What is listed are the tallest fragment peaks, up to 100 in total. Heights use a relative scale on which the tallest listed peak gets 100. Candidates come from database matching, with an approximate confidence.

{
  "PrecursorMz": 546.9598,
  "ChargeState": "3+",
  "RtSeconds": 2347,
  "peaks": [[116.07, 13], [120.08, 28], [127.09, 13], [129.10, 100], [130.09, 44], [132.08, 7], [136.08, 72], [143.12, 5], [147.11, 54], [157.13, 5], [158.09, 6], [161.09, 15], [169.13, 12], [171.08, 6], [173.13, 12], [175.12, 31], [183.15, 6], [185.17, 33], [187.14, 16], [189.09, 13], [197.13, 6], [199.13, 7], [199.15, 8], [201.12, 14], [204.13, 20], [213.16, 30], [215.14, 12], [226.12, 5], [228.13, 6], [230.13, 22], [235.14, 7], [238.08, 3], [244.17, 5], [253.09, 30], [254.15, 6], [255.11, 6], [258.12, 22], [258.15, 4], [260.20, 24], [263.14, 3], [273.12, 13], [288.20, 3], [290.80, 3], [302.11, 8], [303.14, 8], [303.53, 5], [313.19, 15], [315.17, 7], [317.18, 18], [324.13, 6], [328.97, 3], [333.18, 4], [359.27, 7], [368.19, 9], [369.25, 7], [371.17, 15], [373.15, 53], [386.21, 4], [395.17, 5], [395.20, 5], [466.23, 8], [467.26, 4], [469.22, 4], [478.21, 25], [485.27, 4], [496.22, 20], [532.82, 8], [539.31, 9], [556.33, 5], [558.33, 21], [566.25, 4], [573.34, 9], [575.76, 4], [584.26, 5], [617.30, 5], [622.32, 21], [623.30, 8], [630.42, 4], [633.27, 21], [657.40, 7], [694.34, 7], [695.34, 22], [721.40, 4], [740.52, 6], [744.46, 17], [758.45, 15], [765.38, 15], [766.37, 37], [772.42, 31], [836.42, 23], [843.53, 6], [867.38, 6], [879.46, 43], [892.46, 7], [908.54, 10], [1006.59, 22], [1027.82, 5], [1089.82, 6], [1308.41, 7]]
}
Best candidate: HDAATHYVNASLVLK, confident, 99%
PTMs: none | Bond coverage: 12 of 14 | Source protein: Putative soluble NSF attachment protein (SNAP) (A0A3Q0KGK8)
What each peak is: 129.10 y1-H2O; 130.09 y1-NH3; 136.08 imm Y; 147.11 y1; 253.09 b2; 255.11 int. NAS-H2O; 260.20 y2; 273.12 int. NAS; 324.13 b3; 359.27 y3; 386.21 int. NASL; 395.17 b4; 478.21 b5-H2O; 496.22 b5; 584.26 b11^2; 630.42 y6; 633.27 b6; 744.46 y7; 843.53 y8; 1006.59 y9

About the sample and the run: Organism of origin: Schistosoma mansoni. Sample conditions: material: esophageal fragment; time: adult, 45 days after mouse infection. For digestion, trypsin was used.